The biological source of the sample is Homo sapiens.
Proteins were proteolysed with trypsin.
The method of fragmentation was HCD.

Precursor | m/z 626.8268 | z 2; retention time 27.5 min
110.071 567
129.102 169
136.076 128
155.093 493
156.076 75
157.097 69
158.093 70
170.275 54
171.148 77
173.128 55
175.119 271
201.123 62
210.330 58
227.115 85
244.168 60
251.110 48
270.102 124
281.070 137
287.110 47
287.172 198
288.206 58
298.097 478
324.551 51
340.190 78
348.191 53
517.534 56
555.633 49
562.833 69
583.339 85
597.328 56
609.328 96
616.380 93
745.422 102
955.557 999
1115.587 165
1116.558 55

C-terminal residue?
Arginine [R].

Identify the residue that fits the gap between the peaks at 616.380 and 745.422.
Delta = 129.042; match: glutamate (E) (residue mass 129.043).

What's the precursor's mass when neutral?
With 1.00728 as the proton mass, (m/z − 1.00728) × 2 = 1251.639 Da.

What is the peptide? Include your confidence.
HC(+57.02)PIETQVLR
Chance of being right: 99%
Other candidates: none in contention

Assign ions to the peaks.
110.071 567 imm(H)
129.102 169 ?
136.076 128 ?
155.093 493 ?
156.076 75 ?
157.097 69 ?
158.093 70 y1-NH3
170.275 54 ?
171.148 77 ?
173.128 55 ?
175.119 271 y1
201.123 62 ?
210.330 58 ?
227.115 85 ?
244.168 60 ?
251.110 48 ?
270.102 124 a2
281.070 137 ?
287.110 47 ?
287.172 198 ?
288.206 58 y2
298.097 478 b2
324.551 51 ?
340.190 78 int(PIE)
348.191 53 ?
517.534 56 ?
555.633 49 ?
562.833 69 ?
583.339 85 ?
597.328 56 ?
609.328 96 ?
616.380 93 y5
745.422 102 y6
955.557 999 y8
1115.587 165 y9
1116.558 55 ?

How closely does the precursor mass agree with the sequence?
m/z calculated: 626.8270. Resulting error: -0.3 ppm.

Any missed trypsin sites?
No missed cleavages.

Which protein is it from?
Retinoic acid receptor responder protein 2 (RARRES2, Q99969), residues 116 to 125.